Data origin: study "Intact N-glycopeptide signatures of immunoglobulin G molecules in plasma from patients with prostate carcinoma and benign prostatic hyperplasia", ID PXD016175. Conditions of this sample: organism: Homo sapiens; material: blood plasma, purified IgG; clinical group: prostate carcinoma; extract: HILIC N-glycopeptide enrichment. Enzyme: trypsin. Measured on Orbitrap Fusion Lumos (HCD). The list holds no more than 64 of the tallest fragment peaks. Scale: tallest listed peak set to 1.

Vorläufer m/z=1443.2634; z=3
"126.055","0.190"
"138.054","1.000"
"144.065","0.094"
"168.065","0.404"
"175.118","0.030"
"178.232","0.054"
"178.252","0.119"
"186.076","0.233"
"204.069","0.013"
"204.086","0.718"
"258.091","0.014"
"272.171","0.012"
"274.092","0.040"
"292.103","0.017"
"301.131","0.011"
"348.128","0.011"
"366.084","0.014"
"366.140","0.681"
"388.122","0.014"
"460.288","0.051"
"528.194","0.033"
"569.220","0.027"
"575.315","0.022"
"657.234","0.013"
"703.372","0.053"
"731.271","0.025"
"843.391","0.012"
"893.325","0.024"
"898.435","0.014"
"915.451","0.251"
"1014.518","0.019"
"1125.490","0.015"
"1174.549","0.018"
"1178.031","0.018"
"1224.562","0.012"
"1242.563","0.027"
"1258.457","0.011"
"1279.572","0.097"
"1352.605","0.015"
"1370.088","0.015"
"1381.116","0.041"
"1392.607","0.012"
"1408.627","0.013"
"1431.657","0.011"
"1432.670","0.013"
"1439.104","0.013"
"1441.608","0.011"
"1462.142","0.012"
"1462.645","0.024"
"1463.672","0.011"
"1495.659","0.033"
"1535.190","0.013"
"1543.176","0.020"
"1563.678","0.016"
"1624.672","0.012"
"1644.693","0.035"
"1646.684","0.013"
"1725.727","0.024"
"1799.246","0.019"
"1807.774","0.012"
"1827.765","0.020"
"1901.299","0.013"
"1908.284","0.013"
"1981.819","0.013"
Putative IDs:
1. GLTFQQNASSM(+15.99)C(+57.02)VPDQDTAIR with an N-glycan of about 1972 Da, composition not settled, taking the precursor as the M+1 isotope peak 0.90
Precursor neutral mass: 4326.768 Da
Assigned peaks: 138.054 is oxonium HexNAc fragment; 144.065 is oxonium HexNAc fragment; 168.065 is oxonium HexNAc-2H2O; 175.118 is y1; 186.076 is oxonium HexNAc-H2O; 204.086 is oxonium HexNAc; 366.140 is oxonium HexHexNAc; 460.288 is y4; 528.194 is oxonium Hex2HexNAc; 575.315 is y5; 703.372 is y6; 843.391 is b8-NH3; 915.451 is y8; 1014.518 is y9; 1174.549 is y10; 1178.031 is Y0 2+; 1279.572 is Y1 2+; 1352.605 is Y1+Fuc 2+; 1381.116 is Y2 2+; 1408.627 is y12; 1431.657 is y13-CH4SO; 1432.670 is y13-CH4SO M+1; 1462.142 is Y3 2+; 1462.645 is Y3 2+ M+1; 1495.659 is y13; 1543.176 is Y4 2+